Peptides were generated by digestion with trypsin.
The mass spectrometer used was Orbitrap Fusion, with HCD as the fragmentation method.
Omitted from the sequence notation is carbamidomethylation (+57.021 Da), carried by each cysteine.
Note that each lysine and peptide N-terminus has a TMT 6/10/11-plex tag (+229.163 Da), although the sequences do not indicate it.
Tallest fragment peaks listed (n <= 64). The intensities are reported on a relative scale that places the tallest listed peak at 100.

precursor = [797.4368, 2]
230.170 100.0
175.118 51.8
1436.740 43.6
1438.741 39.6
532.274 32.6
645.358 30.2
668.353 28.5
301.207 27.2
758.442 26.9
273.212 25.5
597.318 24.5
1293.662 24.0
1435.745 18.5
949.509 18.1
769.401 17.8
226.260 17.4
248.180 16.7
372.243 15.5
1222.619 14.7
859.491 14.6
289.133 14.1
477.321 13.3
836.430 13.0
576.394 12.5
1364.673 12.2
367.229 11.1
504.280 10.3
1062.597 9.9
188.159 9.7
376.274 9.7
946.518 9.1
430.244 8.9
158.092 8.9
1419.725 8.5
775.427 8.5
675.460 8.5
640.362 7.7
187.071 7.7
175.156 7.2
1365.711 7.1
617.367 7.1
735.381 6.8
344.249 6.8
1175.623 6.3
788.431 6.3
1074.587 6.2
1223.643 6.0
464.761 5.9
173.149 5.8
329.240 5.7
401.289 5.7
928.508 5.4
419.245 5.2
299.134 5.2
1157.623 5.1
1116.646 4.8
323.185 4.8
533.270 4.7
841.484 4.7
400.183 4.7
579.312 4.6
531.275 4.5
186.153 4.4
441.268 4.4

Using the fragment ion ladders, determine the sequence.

Precursor m/z 797.4368, charge 2+, neutral mass 1592.859 Da.

y ions: C-terminus first, starting mass water plus a proton (19.018):
y1 175.118: +156.100 = R
y3 419.245: +244.127 = a gap that may be F + P, or L/I + M (this step gives no order)
y? 735.381: +316.136 = a gap that may be C(+57.02) + R (this step gives no order)
y? 836.430: +101.049 = T
y? 949.509: +113.079 = L/I
y? 1062.597: +113.088 = L/I
y? 1222.619: +160.022 = C(+57.02)
y? 1293.662: +71.043 = A
Spacing between the final y ion and MH+: 300.20 = A with the terminal +229.16

b ladder, read from the N-terminal end, beginning with a proton (1.007):
b1 301.207: +300.200 = A with the terminal +229.16
b2 372.243: +71.036 = A
b3 532.274: +160.031 = C(+57.02)
b4 645.358: +113.084 = L/I
b5 758.442: +113.084 = L/I
b6 859.491: +101.049 = T
b7 946.518: +87.027 = S
b8 1074.587: +128.069 = Q
b9 1175.623: +101.036 = T
From the last b ion to the whole peptide (MH+ - H2O): 400.23 = an unresolved gap

That gives AACLLTSQT<gap 244.127>R; these steps do not settle the rest. Any L could be I.

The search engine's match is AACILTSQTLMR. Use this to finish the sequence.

244.127 = LM (calculated 244.125)
Peptide mass: 1592.858 Da (calculated).

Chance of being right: 99%
Marked peaks: 175.118 [y1], 419.245 [y3], 735.381 [y6], 836.430 [y7], 949.509 [y8], 1062.597 [y9], 1222.619 [y10], 1293.662 [y11], 301.207 [b1], 372.243 [b2], 532.274 [b3], 645.358 [b4], 758.442 [b5], 859.491 [b6], 946.518 [b7], 1074.587 [b8], 1175.623 [b9], 158.092 [y1-NH3], 289.133 [y2-NH3], 841.484 [b6-H2O], 928.508 [b7-H2O], 1157.623 [b9-H2O], 273.212 [a1], 344.249 [a2], 504.280 [a3], 617.367 [a4], 788.431 [p-H2O^2], 230.170 [cleaved tag]